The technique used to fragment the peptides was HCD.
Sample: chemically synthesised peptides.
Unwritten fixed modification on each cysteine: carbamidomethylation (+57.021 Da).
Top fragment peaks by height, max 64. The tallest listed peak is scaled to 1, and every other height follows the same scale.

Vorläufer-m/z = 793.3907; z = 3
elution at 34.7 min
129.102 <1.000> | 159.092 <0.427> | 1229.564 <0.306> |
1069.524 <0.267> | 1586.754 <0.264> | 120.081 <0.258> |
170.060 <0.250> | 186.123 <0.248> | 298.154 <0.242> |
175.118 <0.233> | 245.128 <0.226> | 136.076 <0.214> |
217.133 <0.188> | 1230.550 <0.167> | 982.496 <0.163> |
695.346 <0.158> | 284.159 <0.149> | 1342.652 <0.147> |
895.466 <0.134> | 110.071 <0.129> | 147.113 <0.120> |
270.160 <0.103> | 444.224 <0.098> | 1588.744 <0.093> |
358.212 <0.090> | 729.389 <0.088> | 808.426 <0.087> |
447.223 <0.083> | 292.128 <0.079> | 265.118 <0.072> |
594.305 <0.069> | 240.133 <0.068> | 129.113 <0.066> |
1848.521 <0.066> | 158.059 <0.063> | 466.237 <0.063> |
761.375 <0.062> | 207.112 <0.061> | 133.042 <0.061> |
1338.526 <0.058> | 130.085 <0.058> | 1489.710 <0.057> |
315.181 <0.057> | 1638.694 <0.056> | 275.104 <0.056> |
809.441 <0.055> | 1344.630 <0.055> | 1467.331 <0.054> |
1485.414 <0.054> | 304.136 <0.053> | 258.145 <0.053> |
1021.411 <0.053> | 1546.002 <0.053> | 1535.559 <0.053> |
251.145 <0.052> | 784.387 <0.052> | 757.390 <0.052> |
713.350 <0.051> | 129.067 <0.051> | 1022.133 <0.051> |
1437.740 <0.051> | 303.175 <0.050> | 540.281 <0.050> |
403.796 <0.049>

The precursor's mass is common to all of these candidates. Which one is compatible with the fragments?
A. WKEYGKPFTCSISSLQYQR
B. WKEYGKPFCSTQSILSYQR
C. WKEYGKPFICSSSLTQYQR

Candidate C: WKEYGKPFICSSSLTQYQR.

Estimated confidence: secure
Peak assignments: 175.118 -> y1 | 303.175 -> y2 | 466.237 -> y3 | 594.305 -> y4 | 695.346 -> y5 | 808.426 -> y6 | 895.466 -> y7 | 982.496 -> y8 | 1069.524 -> y9 | 1229.564 -> y10 | 1342.652 -> y11 | 1489.710 -> y12 | 1586.754 -> y13 | 315.181 -> b2 | 444.224 -> b3 | 298.154 -> b2-NH3 | 186.123 -> GK internal | 217.133 -> PF-CO internal | 240.133 -> KE-H2O internal | 245.128 -> PF internal | 258.145 -> KE internal | 292.128 -> QY internal | 358.212 -> PFI internal | 120.081 -> imm F | 129.113 -> imm R | 133.042 -> imm C(cam) | 136.076 -> imm Y | 159.092 -> imm W